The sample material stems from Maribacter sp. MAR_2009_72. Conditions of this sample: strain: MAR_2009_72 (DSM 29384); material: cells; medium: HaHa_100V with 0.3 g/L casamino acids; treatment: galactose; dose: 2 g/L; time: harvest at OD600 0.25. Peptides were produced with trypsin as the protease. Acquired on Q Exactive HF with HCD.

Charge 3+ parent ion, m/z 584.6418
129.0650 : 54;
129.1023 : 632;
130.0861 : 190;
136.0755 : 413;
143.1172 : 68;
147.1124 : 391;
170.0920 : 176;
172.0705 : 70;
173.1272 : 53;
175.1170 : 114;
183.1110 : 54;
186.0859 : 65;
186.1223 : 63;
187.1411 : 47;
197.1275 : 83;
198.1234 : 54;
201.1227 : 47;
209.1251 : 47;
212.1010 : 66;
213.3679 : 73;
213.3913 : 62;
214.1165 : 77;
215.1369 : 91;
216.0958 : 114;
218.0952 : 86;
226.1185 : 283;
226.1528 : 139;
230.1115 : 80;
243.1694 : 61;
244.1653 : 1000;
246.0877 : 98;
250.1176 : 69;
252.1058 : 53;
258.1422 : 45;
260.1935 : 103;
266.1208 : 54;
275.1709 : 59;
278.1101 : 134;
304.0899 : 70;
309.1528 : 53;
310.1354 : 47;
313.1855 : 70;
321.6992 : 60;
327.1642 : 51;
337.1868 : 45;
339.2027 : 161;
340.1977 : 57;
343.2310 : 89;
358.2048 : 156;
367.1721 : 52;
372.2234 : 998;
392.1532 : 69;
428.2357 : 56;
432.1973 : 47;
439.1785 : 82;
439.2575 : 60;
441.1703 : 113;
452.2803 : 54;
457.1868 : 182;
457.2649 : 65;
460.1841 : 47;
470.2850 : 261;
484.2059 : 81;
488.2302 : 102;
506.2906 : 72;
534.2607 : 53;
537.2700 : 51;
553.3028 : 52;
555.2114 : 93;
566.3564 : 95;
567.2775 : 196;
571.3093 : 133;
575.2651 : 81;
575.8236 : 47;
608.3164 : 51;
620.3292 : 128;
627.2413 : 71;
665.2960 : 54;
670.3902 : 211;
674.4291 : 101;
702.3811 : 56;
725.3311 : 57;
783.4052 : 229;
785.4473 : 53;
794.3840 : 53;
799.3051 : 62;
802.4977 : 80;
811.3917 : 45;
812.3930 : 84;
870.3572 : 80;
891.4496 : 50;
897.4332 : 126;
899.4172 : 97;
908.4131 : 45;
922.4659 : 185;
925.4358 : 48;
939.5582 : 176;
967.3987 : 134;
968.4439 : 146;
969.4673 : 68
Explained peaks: 129.1023 = y1-H2O; 130.0861 = y1-NH3; 136.0755 = immonium Y; 147.1124 = y1; 216.0958 = b2; 226.1528 = y2-H2O; 244.1653 = y2; 327.1642 = b3-NH3; 343.2310 = y3; 392.1532 = int(NYN); 428.2357 = b8²⁺; 439.2575 = b4-H2O; 441.1703 = int(YNY); 457.2649 = b4; 506.2906 = y4; 553.3028 = b5-H2O; 555.2114 = int(NYNY); 571.3093 = b5; 620.3292 = y5; 670.3902 = b6; 783.4052 = y6; 794.3840 = b14-H2O²⁺; 897.4332 = y7
Top candidate: TNKLNVNANYNYVPK
Conf.: near certain
Formula: C78H122N22O24
Calculated mass: 1750.9002 Da
Explained intensity: 38%
Bonds covered: 11 of 14
Observed mass: 1750.904 Da
Order taken from the database: T1-N2, K3-L4, N7-A8